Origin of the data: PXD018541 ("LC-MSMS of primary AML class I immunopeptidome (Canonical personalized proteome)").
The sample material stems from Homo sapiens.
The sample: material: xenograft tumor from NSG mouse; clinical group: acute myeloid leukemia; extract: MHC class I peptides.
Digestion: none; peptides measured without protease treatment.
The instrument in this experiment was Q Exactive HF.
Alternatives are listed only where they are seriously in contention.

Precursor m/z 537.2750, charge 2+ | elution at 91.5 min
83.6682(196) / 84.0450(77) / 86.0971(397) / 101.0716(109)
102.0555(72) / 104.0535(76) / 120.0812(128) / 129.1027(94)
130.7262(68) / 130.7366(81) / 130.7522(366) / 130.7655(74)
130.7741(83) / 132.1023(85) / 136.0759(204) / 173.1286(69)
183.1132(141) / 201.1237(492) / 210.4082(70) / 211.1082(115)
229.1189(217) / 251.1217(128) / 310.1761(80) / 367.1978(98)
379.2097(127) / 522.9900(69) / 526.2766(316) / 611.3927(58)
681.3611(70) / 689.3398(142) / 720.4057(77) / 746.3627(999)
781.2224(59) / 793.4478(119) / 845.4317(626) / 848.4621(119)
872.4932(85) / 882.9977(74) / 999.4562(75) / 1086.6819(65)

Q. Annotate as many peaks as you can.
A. immonium E-H2O (84.0450), a1 (102.0555), immonium F (120.0812), immonium Y (136.0759), a2 (201.1237), b2-H2O (211.1082), b2 (229.1189), b3-H2O (310.1761), b4-H2O (367.1978), y3 (379.2097), y4 (526.2766), y5 (689.3398), y6 (746.3627), y7 (845.4317)

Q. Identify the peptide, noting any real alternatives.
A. EVVGYFGRF (0.99)

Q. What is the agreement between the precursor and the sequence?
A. The calculated value is m/z 537.2744, and the resulting error is +1.2 ppm.

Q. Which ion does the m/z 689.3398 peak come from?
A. Identity of m/z 689.3398: y5 - the last 5 residues (YFGRF), charge 1+.

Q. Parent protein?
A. WD repeat-containing protein 35 (WDR35, Q9P2L0), residues 746 to 754.